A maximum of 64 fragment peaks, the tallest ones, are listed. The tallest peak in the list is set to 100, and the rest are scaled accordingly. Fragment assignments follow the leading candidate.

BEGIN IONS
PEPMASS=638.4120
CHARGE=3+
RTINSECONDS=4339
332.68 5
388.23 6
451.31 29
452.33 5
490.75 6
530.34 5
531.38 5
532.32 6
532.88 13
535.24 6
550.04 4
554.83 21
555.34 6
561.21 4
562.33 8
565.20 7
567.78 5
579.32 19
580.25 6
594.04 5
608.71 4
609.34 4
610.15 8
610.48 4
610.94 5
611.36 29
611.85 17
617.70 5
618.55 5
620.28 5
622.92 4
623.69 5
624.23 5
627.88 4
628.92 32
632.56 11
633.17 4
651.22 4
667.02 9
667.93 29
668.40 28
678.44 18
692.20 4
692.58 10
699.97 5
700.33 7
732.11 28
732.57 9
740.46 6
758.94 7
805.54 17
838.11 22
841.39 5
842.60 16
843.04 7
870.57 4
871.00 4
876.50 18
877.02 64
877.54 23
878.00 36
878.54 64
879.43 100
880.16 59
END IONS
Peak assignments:
451.31 y1 +K[TMTpro]
579.32 y2 +Q
692.58 y3 +I
805.54 y4 +L
554.83 b4^2
611.36 b5^2 +L
667.93 b6^2 +I
732.11 b7^2 +Q
632.56 p-H2O^3
452.33 y1 M+1
580.25 y2 M+1
Match: [TMTpro]-ELK[TMTpro]ELIQK[TMTpro] 0.98
Chemical formula: C69[13C]21H156N14[15N]6O23
Calculated monoisotopic mass: 1912.2179 Da
Precursor error: -1.9 ppm
Share of listed intensity explained: 22%
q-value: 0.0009

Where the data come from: The biological source of the sample is Homo sapiens. OOPS (AGPC phase partition) interfaces and inputs solubilised in RapiGest, reduced, alkylated, trypsin digested, TMTpro labelled, high-pH reverse-phase fractionated; nano-LC C18 on Orbitrap Eclipse, DDA with TMT MS2/MS3. Conditions of this sample: material: cultured cells; mixed conditions: mesothelioma patient-derived cell lines 7T, 8T, 13T and healthy primary control cells. The proteins had been digested by trypsin. Fragmentation method: CID. Expect fragment mass errors of up to 0.5 m/z.